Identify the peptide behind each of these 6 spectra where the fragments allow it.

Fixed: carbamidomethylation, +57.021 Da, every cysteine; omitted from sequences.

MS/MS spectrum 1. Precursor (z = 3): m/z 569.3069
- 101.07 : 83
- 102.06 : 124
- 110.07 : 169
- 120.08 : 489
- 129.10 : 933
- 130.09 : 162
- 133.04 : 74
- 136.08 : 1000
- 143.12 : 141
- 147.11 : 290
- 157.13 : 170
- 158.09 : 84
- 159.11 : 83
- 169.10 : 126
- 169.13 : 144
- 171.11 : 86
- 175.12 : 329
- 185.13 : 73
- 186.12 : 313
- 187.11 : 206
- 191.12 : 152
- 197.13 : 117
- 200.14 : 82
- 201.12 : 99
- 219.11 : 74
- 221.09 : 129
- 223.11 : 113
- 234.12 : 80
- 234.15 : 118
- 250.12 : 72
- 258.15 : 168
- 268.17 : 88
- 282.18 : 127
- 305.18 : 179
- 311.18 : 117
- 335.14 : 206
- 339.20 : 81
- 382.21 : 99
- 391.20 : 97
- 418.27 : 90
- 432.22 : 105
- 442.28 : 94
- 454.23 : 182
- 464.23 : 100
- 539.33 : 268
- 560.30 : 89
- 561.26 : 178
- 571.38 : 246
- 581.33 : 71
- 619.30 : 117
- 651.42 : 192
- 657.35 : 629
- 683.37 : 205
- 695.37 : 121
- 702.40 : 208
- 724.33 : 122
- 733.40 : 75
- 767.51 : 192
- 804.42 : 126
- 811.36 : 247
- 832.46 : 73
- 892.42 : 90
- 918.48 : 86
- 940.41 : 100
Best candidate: GLAKPALLESYEQER at M+2
Assignment confidence: secure
Close rivals: none close
Chemical formula: C75H122N20O25
Annotated peaks:
- 101.07 : 83 <imm(Q)>
- 102.06 : 124 <imm(E)>
- 110.07 : 169 <?>
- 120.08 : 489 <?>
- 129.10 : 933 <?>
- 130.09 : 162 <?>
- 133.04 : 74 <?>
- 136.08 : 1000 <imm(Y)>
- 143.12 : 141 <a2>
- 147.11 : 290 <?>
- 157.13 : 170 <?>
- 158.09 : 84 <y1-NH3>
- 159.11 : 83 <?>
- 169.10 : 126 <?>
- 169.13 : 144 <?>
- 171.11 : 86 <b2>
- 175.12 : 329 <y1>
- 185.13 : 73 <?>
- 186.12 : 313 <?>
- 187.11 : 206 <?>
- 191.12 : 152 <?>
- 197.13 : 117 <?>
- 200.14 : 82 <?>
- 201.12 : 99 <?>
- 219.11 : 74 <?>
- 221.09 : 129 <?>
- 223.11 : 113 <?>
- 234.12 : 80 <?>
- 234.15 : 118 <?>
- 250.12 : 72 <?>
- 258.15 : 168 <?>
- 268.17 : 88 <?>
- 282.18 : 127 <PAL internal>
- 305.18 : 179 <?>
- 311.18 : 117 <?>
- 335.14 : 206 <?>
- 339.20 : 81 <?>
- 382.21 : 99 <?>
- 391.20 : 97 <?>
- 418.27 : 90 <?>
- 432.22 : 105 <y3>
- 442.28 : 94 <?>
- 454.23 : 182 <?>
- 464.23 : 100 <?>
- 539.33 : 268 <?>
- 560.30 : 89 <?>
- 561.26 : 178 <y4>
- 571.38 : 246 <?>
- 581.33 : 71 <?>
- 619.30 : 117 <y10^2+>
- 651.42 : 192 <b7>
- 657.35 : 629 <?>
- 683.37 : 205 <?>
- 695.37 : 121 <?>
- 702.40 : 208 <?>
- 724.33 : 122 <y5>
- 733.40 : 75 <?>
- 767.51 : 192 <?>
- 804.42 : 126 <?>
- 811.36 : 247 <y6>
- 832.46 : 73 <?>
- 892.42 : 90 <?>
- 918.48 : 86 <?>
- 940.41 : 100 <y7>

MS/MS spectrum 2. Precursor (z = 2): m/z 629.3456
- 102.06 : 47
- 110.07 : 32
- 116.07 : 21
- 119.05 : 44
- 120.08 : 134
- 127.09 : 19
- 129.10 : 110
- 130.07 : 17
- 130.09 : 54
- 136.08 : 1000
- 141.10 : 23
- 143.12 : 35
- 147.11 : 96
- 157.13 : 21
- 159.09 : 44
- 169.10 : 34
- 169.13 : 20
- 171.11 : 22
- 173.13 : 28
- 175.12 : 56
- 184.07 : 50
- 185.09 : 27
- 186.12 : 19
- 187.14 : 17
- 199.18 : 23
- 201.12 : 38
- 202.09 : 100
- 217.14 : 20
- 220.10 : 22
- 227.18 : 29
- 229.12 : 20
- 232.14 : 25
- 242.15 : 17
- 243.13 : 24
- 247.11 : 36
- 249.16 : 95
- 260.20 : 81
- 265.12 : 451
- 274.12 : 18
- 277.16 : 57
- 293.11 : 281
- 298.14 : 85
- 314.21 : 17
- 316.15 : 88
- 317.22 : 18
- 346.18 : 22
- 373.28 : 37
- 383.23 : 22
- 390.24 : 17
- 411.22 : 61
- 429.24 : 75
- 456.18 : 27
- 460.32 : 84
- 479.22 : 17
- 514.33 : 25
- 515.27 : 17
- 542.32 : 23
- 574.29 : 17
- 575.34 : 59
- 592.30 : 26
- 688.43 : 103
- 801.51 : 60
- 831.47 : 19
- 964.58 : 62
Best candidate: YEYLLDSLLK at M+1
Assignment confidence: secure
Close rivals: none close
Chemical formula: C60H93N11O18
Annotated peaks:
- 102.06 : 47 <imm(E)>
- 110.07 : 32 <?>
- 116.07 : 21 <?>
- 119.05 : 44 <?>
- 120.08 : 134 <?>
- 127.09 : 19 <?>
- 129.10 : 110 <y1-H2O>
- 130.07 : 17 <?>
- 130.09 : 54 <y1-NH3>
- 136.08 : 1000 <imm(Y)>
- 141.10 : 23 <?>
- 143.12 : 35 <?>
- 147.11 : 96 <y1>
- 157.13 : 21 <?>
- 159.09 : 44 <?>
- 169.10 : 34 <?>
- 169.13 : 20 <?>
- 171.11 : 22 <?>
- 173.13 : 28 <SL-CO internal>
- 175.12 : 56 <?>
- 184.07 : 50 <?>
- 185.09 : 27 <?>
- 186.12 : 19 <?>
- 187.14 : 17 <?>
- 199.18 : 23 <LL-CO internal>
- 201.12 : 38 <SL internal>
- 202.09 : 100 <?>
- 217.14 : 20 <?>
- 220.10 : 22 <?>
- 227.18 : 29 <LL internal>
- 229.12 : 20 <LD internal>
- 232.14 : 25 <?>
- 242.15 : 17 <?>
- 243.13 : 24 <?>
- 247.11 : 36 <?>
- 249.16 : 95 <YL-CO internal>
- 260.20 : 81 <y2>
- 265.12 : 451 <a2>
- 274.12 : 18 <?>
- 277.16 : 57 <YL internal>
- 293.11 : 281 <b2>
- 298.14 : 85 <LDS-H2O internal>
- 314.21 : 17 <SLL internal>
- 316.15 : 88 <LDS internal>
- 317.22 : 18 <?>
- 346.18 : 22 <?>
- 373.28 : 37 <y3>
- 383.23 : 22 <?>
- 390.24 : 17 <YLL internal>
- 411.22 : 61 <?>
- 429.24 : 75 <LLDS internal>
- 456.18 : 27 <b3>
- 460.32 : 84 <y4>
- 479.22 : 17 <?>
- 514.33 : 25 <?>
- 515.27 : 17 <?>
- 542.32 : 23 <?>
- 574.29 : 17 <?>
- 575.34 : 59 <y5>
- 592.30 : 26 <?>
- 688.43 : 103 <y6>
- 801.51 : 60 <y7>
- 831.47 : 19 <?>
- 964.58 : 62 <y8>

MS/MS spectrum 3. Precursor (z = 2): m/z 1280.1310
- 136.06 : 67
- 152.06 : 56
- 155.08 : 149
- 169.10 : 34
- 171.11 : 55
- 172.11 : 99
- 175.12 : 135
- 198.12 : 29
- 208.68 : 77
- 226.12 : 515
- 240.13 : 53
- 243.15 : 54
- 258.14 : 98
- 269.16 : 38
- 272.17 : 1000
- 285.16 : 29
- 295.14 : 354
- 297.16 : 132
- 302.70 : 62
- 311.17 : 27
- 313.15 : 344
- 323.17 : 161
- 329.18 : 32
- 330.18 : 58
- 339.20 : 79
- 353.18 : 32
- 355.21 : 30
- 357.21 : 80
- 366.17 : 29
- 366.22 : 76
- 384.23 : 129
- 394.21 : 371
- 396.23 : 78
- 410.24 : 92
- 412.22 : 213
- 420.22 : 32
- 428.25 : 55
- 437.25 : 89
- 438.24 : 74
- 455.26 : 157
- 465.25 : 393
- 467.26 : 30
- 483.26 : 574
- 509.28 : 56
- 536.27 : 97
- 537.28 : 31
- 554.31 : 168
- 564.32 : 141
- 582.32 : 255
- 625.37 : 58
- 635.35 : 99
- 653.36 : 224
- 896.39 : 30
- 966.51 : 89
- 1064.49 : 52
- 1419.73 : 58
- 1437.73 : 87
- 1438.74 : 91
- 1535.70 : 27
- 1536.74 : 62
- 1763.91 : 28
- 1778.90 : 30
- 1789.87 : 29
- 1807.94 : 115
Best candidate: PGASVAVAPTTAPATTTPAPTSAST[Phospho]PR at M+1
Assignment confidence: probable
Close rivals: PGASVAVAPTTAPATTTPAPTS[Phospho]ASTPR at M+1, outside chance
The fragments leave the site open.
Chemical formula: C106H177N30O41P
Annotated peaks (top candidate):
- 136.06 : 67 <?>
- 152.06 : 56 <?>
- 155.08 : 149 <b2>
- 169.10 : 34 <AP internal>
- 171.11 : 55 <VA internal>
- 172.11 : 99 <?>
- 175.12 : 135 <y1>
- 198.12 : 29 <a3>
- 208.68 : 77 <?>
- 226.12 : 515 <b3>
- 240.13 : 53 <APA internal>
- 243.15 : 54 <?>
- 258.14 : 98 <ASV internal>
- 269.16 : 38 <?>
- 272.17 : 1000 <y2>
- 285.16 : 29 <a4>
- 295.14 : 354 <b4-H2O>
- 297.16 : 132 <?>
- 302.70 : 62 <?>
- 311.17 : 27 <?>
- 313.15 : 344 <b4>
- 323.17 : 161 <?>
- 329.18 : 32 <ASVA internal>
- 330.18 : 58 <?>
- 339.20 : 79 <AVAP internal>
- 353.18 : 32 <?>
- 355.21 : 30 <y3-H3PO4>
- 357.21 : 80 <SVAV internal>
- 366.17 : 29 <?>
- 366.22 : 76 <?>
- 384.23 : 129 <?>
- 394.21 : 371 <b5-H2O>
- 396.23 : 78 <?>
- 410.24 : 92 <?>
- 412.22 : 213 <b5>
- 420.22 : 32 <?>
- 428.25 : 55 <?>
- 437.25 : 89 <?>
- 438.24 : 74 <?>
- 455.26 : 157 <a6>
- 465.25 : 393 <b6-H2O>
- 467.26 : 30 <?>
- 483.26 : 574 <b6>
- 509.28 : 56 <?>
- 536.27 : 97 <?>
- 537.28 : 31 <?>
- 554.31 : 168 <?>
- 564.32 : 141 <b7-H2O>
- 582.32 : 255 <b7>
- 625.37 : 58 <a8>
- 635.35 : 99 <b8-H2O>
- 653.36 : 224 <b8>
- 896.39 : 30 <y8>
- 966.51 : 89 <y10-H3PO4>
- 1064.49 : 52 <y10>
- 1419.73 : 58 <?>
- 1437.73 : 87 <y15-H3PO4>
- 1438.74 : 91 <y15-H3PO4 isotope>
- 1535.70 : 27 <y15>
- 1536.74 : 62 <?>
- 1763.91 : 28 <?>
- 1778.90 : 30 <?>
- 1789.87 : 29 <?>
- 1807.94 : 115 <y19-H3PO4>

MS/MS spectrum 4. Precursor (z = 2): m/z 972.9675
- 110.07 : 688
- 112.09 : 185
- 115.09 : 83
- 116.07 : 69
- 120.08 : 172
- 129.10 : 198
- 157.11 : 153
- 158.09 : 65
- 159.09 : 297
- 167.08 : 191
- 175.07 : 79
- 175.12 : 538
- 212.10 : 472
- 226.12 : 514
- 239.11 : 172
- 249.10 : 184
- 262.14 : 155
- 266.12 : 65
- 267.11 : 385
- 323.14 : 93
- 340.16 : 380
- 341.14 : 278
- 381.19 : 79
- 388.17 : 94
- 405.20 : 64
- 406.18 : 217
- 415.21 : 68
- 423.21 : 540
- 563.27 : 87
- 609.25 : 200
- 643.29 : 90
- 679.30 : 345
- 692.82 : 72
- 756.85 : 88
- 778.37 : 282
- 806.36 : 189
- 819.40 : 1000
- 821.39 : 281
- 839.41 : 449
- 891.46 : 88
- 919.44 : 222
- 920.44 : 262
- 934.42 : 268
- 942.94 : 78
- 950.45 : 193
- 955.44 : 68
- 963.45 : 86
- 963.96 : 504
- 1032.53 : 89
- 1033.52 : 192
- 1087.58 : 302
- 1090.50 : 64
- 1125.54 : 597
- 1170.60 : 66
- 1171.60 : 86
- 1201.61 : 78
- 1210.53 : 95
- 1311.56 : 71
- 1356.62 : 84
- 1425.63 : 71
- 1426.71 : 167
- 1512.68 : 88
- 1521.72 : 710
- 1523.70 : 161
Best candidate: HERPLTFEDCVQWAR at M+1
Assignment confidence: secure
Close rivals: none close
Chemical formula: C85H126N26O25S
Annotated peaks:
- 110.07 : 688 <imm(H)>
- 112.09 : 185 <imm(R-NH3)>
- 115.09 : 83 <?>
- 116.07 : 69 <?>
- 120.08 : 172 <imm(F)>
- 129.10 : 198 <?>
- 157.11 : 153 <y1-H2O>
- 158.09 : 65 <y1-NH3>
- 159.09 : 297 <imm(W)>
- 167.08 : 191 <?>
- 175.07 : 79 <?>
- 175.12 : 538 <y1>
- 212.10 : 472 <?>
- 226.12 : 514 <?>
- 239.11 : 172 <a2>
- 249.10 : 184 <b2-H2O>
- 262.14 : 155 <?>
- 266.12 : 65 <?>
- 267.11 : 385 <b2>
- 323.14 : 93 <?>
- 340.16 : 380 <?>
- 341.14 : 278 <?>
- 381.19 : 79 <?>
- 388.17 : 94 <?>
- 405.20 : 64 <b3-H2O>
- 406.18 : 217 <b3-NH3>
- 415.21 : 68 <y3-NH3>
- 423.21 : 540 <b3>
- 563.27 : 87 <b9^2+>
- 609.25 : 200 <?>
- 643.29 : 90 <b10^2+>
- 679.30 : 345 <?>
- 692.82 : 72 <b11^2+>
- 756.85 : 88 <b12^2+>
- 778.37 : 282 <?>
- 806.36 : 189 <?>
- 819.40 : 1000 <y6>
- 821.39 : 281 <?>
- 839.41 : 449 <y13^2+>
- 891.46 : 88 <?>
- 919.44 : 222 <?>
- 920.44 : 262 <?>
- 934.42 : 268 <y7>
- 942.94 : 78 <?>
- 950.45 : 193 <?>
- 955.44 : 68 <?>
- 963.45 : 86 <prec-H2O^2+>
- 963.96 : 504 <prec-NH3^2+>
- 1032.53 : 89 <?>
- 1033.52 : 192 <?>
- 1087.58 : 302 <?>
- 1090.50 : 64 <?>
- 1125.54 : 597 <b9>
- 1170.60 : 66 <?>
- 1171.60 : 86 <?>
- 1201.61 : 78 <?>
- 1210.53 : 95 <y9>
- 1311.56 : 71 <y10>
- 1356.62 : 84 <?>
- 1425.63 : 71 <?>
- 1426.71 : 167 <?>
- 1512.68 : 88 <b12>
- 1521.72 : 710 <y12>
- 1523.70 : 161 <?>

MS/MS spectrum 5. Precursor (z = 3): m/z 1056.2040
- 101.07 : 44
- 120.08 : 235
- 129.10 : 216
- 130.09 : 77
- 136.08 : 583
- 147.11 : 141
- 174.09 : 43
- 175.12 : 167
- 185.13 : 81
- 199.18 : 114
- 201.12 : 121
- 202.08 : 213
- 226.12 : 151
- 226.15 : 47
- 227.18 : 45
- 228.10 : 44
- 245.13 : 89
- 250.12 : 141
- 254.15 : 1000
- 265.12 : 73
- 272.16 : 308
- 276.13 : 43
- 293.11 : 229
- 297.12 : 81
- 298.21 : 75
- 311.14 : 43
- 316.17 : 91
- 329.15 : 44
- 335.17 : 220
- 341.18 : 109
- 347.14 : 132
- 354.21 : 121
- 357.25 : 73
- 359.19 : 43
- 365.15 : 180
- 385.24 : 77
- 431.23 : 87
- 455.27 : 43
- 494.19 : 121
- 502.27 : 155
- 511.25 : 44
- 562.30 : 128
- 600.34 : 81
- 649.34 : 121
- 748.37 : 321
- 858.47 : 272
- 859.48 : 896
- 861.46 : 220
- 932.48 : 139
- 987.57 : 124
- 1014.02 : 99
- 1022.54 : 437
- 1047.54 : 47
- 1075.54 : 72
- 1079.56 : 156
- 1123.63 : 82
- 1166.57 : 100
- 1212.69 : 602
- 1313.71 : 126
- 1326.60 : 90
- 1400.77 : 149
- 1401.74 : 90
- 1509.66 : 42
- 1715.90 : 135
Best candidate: GTLISSTNSFNPSGSPFASTPQKPLFAQQR at M+1
Assignment confidence: favoured
Close rivals: GTLISSTN[Deamidated]SFNPSGSPFASTPQKPLFAQQR, outside chance
Deamidation and a 13C precursor both add about 1 Da.
Annotated peaks (top candidate):
- 101.07 : 44 <imm(Q)>
- 120.08 : 235 <imm(F)>
- 129.10 : 216 <?>
- 130.09 : 77 <?>
- 136.08 : 583 <?>
- 147.11 : 141 <?>
- 174.09 : 43 <NS-CO internal>
- 175.12 : 167 <y1>
- 185.13 : 81 <?>
- 199.18 : 114 <LI-CO internal>
- 201.12 : 121 <IS internal>
- 202.08 : 213 <NS internal>
- 226.12 : 151 <PQ internal>
- 226.15 : 47 <KP internal>
- 227.18 : 45 <LI internal>
- 228.10 : 44 <?>
- 245.13 : 89 <PF internal>
- 250.12 : 141 <?>
- 254.15 : 1000 <b3-H2O>
- 265.12 : 73 <?>
- 272.16 : 308 <b3>
- 276.13 : 43 <?>
- 293.11 : 229 <?>
- 297.12 : 81 <?>
- 298.21 : 75 <?>
- 311.14 : 43 <?>
- 316.17 : 91 <PFA internal>
- 329.15 : 44 <PSGS internal>
- 335.17 : 220 <?>
- 341.18 : 109 <?>
- 347.14 : 132 <?>
- 354.21 : 121 <PQK internal>
- 357.25 : 73 <a4>
- 359.19 : 43 <?>
- 365.15 : 180 <?>
- 385.24 : 77 <b4>
- 431.23 : 87 <y3>
- 455.27 : 43 <TPQK internal>
- 494.19 : 121 <?>
- 502.27 : 155 <y4>
- 511.25 : 44 <?>
- 562.30 : 128 <?>
- 600.34 : 81 <?>
- 649.34 : 121 <y5>
- 748.37 : 321 <?>
- 858.47 : 272 <y15^2+>
- 859.48 : 896 <y7>
- 861.46 : 220 <?>
- 932.48 : 139 <?>
- 987.57 : 124 <y8>
- 1014.02 : 99 <y19-NH3^2+>
- 1022.54 : 437 <y19^2+>
- 1047.54 : 47 <?>
- 1075.54 : 72 <?>
- 1079.56 : 156 <y20^2+>
- 1123.63 : 82 <?>
- 1166.57 : 100 <?>
- 1212.69 : 602 <y10>
- 1313.71 : 126 <y11>
- 1326.60 : 90 <?>
- 1400.77 : 149 <y12>
- 1401.74 : 90 <?>
- 1509.66 : 42 <?>
- 1715.90 : 135 <y15>

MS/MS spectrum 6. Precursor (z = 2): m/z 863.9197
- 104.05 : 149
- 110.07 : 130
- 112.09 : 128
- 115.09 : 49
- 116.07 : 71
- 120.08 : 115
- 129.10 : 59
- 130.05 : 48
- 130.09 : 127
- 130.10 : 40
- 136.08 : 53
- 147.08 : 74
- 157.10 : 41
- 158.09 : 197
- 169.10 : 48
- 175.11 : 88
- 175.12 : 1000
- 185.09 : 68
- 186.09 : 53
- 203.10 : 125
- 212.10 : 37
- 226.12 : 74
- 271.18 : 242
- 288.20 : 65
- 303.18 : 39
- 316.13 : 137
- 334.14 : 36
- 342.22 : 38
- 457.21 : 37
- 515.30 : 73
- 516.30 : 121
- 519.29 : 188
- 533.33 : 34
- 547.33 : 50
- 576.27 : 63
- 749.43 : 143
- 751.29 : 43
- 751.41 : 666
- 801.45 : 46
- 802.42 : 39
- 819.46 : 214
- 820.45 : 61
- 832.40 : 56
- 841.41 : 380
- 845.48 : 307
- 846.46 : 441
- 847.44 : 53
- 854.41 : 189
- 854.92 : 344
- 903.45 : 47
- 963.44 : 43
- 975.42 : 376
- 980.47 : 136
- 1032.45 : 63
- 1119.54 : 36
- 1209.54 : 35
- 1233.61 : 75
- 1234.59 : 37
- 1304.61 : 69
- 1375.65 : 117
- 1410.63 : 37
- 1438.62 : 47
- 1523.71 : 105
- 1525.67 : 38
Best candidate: TTMAANRNDGFTSALR at M+1
Assignment confidence: secure
Close rivals: none close
Chemical formula: C70H116N24O25S
Annotated peaks:
- 104.05 : 149 <imm(M)>
- 110.07 : 130 <?>
- 112.09 : 128 <imm(R-NH3)>
- 115.09 : 49 <?>
- 116.07 : 71 <?>
- 120.08 : 115 <imm(F)>
- 129.10 : 59 <?>
- 130.05 : 48 <?>
- 130.09 : 127 <?>
- 130.10 : 40 <?>
- 136.08 : 53 <?>
- 147.08 : 74 <?>
- 157.10 : 41 <?>
- 158.09 : 197 <y1-NH3>
- 169.10 : 48 <?>
- 175.11 : 88 <a2>
- 175.12 : 1000 <y1>
- 185.09 : 68 <b2-H2O>
- 186.09 : 53 <AN internal>
- 203.10 : 125 <b2>
- 212.10 : 37 <?>
- 226.12 : 74 <?>
- 271.18 : 242 <y2-NH3>
- 288.20 : 65 <y2>
- 303.18 : 39 <?>
- 316.13 : 137 <b3-H2O>
- 334.14 : 36 <b3>
- 342.22 : 38 <y3-NH3>
- 457.21 : 37 <?>
- 515.30 : 73 <?>
- 516.30 : 121 <?>
- 519.29 : 188 <?>
- 533.33 : 34 <?>
- 547.33 : 50 <y5>
- 576.27 : 63 <?>
- 749.43 : 143 <?>
- 751.29 : 43 <?>
- 751.41 : 666 <y7>
- 801.45 : 46 <?>
- 802.42 : 39 <?>
- 819.46 : 214 <?>
- 820.45 : 61 <?>
- 832.40 : 56 <?>
- 841.41 : 380 <?>
- 845.48 : 307 <?>
- 846.46 : 441 <?>
- 847.44 : 53 <?>
- 854.41 : 189 <prec-H2O^2+>
- 854.92 : 344 <prec-NH3^2+>
- 903.45 : 47 <?>
- 963.44 : 43 <y9-NH3>
- 975.42 : 376 <b9>
- 980.47 : 136 <y9>
- 1032.45 : 63 <b10>
- 1119.54 : 36 <y10-NH3>
- 1209.54 : 35 <?>
- 1233.61 : 75 <y11-NH3>
- 1234.59 : 37 <?>
- 1304.61 : 69 <y12-NH3>
- 1375.65 : 117 <y13-NH3>
- 1410.63 : 37 <?>
- 1438.62 : 47 <b14>
- 1523.71 : 105 <y14>
- 1525.67 : 38 <?>

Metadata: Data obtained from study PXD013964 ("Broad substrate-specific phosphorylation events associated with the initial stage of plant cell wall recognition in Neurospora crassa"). Species sampled: Neurospora crassa. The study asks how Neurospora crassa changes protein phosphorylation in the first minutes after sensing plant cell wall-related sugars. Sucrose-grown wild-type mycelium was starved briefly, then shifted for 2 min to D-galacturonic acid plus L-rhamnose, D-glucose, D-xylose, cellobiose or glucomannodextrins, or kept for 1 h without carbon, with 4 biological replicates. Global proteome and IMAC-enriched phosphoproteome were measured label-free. Proteolysis was carried out with trypsin. The spectra were recorded on Q Exactive.